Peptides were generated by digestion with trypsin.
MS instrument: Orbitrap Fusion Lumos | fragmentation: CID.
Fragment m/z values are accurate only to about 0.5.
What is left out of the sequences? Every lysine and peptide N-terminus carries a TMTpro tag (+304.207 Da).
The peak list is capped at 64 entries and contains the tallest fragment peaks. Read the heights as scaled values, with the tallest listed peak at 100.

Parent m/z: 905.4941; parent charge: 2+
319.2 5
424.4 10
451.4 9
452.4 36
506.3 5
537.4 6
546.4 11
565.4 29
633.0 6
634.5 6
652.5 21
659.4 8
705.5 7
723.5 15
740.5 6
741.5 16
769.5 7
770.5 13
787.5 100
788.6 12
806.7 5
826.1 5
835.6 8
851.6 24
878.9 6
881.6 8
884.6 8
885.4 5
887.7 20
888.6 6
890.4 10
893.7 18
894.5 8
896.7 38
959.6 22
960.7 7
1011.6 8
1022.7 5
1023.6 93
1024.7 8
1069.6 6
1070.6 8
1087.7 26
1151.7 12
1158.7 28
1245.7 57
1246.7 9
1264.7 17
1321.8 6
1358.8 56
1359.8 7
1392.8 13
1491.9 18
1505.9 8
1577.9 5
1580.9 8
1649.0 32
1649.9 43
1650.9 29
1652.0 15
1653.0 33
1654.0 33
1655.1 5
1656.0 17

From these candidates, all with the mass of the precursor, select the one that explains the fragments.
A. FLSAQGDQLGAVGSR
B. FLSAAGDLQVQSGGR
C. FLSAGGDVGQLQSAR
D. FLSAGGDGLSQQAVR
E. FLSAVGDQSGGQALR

FLSAQGDQLGAVGSR, option A.

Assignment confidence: 0.99
Matched peaks:
319.2  y(3)
546.4  y(6)
659.4  y(7)
787.5  y(8)
959.6  y(10)
1087.7  y(11)
1158.7  y(12)
1245.7  y(13)
1358.8  y(14)
452.4  b(1)
565.4  b(2)
652.5  b(3)
723.5  b(4)
851.6  b(5)
1023.6  b(7)
1151.7  b(8)
1264.7  b(9)
1321.8  b(10)
1392.8  b(11)
1491.9  b(12)
769.5  y(8)-H2O
770.5  y(8)-NH3
884.6  y(9)-H2O
1069.6  y(11)-H2O
1070.6  y(11)-NH3
634.5  b(3)-H2O
705.5  b(4)-H2O
890.4  b(6)-H2O
424.4  a(1)
537.4  a(2)
896.7  precursor-H2O++
788.6  y(8) iso1
960.7  y(10) iso1
1024.7  b(7) iso1
1359.8  y(14) iso1